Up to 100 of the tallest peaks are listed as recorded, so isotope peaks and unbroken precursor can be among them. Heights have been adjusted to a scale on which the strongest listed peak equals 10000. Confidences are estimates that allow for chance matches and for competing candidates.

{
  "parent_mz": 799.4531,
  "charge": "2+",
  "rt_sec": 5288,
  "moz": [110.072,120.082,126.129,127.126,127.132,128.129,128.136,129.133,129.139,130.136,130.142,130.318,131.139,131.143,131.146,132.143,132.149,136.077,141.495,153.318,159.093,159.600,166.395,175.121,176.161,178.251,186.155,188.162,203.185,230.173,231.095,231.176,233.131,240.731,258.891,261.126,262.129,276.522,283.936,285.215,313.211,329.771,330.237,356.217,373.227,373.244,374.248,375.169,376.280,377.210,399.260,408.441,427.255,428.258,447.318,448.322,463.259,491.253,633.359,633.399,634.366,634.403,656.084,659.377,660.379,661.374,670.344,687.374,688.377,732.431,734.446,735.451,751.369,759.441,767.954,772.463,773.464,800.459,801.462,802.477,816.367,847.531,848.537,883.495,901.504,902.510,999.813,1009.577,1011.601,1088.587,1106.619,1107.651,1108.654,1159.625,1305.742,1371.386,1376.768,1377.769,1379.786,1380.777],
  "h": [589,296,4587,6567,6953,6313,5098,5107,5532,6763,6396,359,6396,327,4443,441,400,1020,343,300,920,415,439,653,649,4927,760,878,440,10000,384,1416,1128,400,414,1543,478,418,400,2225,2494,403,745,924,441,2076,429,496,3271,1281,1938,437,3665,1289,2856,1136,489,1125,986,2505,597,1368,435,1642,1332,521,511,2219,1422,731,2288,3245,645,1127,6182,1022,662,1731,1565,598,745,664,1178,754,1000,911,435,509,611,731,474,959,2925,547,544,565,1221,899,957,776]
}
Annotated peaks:
mz,ion
230.173,cleaved tag
127.132,reporter ion
130.136,reporter ion
127.126,reporter ion
130.142,reporter ion
131.139,reporter ion
128.129,reporter ion
129.139,reporter ion
129.133,reporter ion
128.136,reporter ion
126.129,reporter ion
131.146,reporter ion
427.255,b2-CH4SO+
376.280,y1+
447.318,y2+
633.399,y3+
734.446,y4+
687.374,b4-CH4SO+
800.459,b5-CH4SO+
801.462,b5-CH4SO+ 13C
688.377,b4-CH4SO+ 13C
231.176,cleaved tag 13C
634.403,y3+ 13C
428.258,b2-CH4SO+ 13C
377.210,b1+
448.322,y2+ 13C
491.253,b2+
136.077,Imm-Y
901.504,b6-CH4SO+
1107.651,y7+
159.093,Imm-W
902.510,b6-CH4SO+ 13C
847.531,y5+
751.369,b4+
463.259,a2+
132.143,reporter ion 13C
132.149,reporter ion 13C
131.143,reporter ion
Putative IDs: {"(tmt)-M(ox)NPYITWAK(tmt)": 0.99}
PTMs: a TMT 6/10/11-plex tag on the N-terminus, oxidation on M1 and a TMT 6/10/11-plex tag on K9
Theoretical neutral mass: 1596.8740 Da
Precursor error: +11.0 ppm
Share of listed intensity explained: 64%
Cleavages seen: 7 of 8
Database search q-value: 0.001
Taxon: Desulfitobacterium hafniense

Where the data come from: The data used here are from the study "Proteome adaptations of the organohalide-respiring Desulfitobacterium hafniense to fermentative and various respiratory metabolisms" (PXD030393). Sample: Desulfitobacterium hafniense DCB-2. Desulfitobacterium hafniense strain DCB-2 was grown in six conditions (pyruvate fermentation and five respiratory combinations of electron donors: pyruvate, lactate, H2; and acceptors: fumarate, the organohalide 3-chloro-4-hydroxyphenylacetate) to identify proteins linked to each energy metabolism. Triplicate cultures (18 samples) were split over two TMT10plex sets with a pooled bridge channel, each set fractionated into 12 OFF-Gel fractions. Conditions of this sample: strain: DCB-2; material: cells; extract: OFF-Gel peptide fraction; fraction: 12. Proteolytic enzyme: trypsin. Instrument: Orbitrap Fusion Lumos; fragmentation: HCD.